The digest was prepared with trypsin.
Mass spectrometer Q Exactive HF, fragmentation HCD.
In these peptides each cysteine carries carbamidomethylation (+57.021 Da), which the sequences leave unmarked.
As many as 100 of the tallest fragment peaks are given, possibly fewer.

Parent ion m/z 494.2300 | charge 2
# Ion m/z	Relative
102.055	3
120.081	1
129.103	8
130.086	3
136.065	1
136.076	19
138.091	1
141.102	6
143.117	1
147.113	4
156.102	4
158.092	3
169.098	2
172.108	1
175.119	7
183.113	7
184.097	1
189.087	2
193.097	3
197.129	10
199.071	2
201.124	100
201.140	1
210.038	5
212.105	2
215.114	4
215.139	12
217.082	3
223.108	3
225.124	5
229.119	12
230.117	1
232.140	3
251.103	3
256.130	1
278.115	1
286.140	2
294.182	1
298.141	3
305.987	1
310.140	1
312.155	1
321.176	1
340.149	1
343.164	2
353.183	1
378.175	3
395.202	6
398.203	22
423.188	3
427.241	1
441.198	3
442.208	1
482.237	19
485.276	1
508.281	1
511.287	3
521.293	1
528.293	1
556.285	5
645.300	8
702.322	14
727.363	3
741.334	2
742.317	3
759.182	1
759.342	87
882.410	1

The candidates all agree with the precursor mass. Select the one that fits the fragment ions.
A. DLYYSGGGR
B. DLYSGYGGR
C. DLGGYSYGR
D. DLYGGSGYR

C = DLGGYSYGR. b and y ions that find a matching peak: 4 for A, 4 for B, 10 for C and 5 for D.

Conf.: confident, 99%
Peak identities: [(201.124, "a2"), (759.342, "y7"), (136.076, "imm(Y)"), (482.237, "y4"), (702.322, "y6"), (229.119, "b2"), (645.300, "y5"), (175.119, "y1"), (395.202, "y3"), (215.114, "y2-NH3"), (232.140, "y2"), (742.317, "y7-NH3"), (251.103, "internal-YS"), (378.175, "y3-NH3"), (158.092, "y1-NH3"), (223.108, "internal-YS-CO"), (286.140, "b3"), (741.334, "y7-H2O"), (343.164, "b4"), (278.115, "internal-GGY")]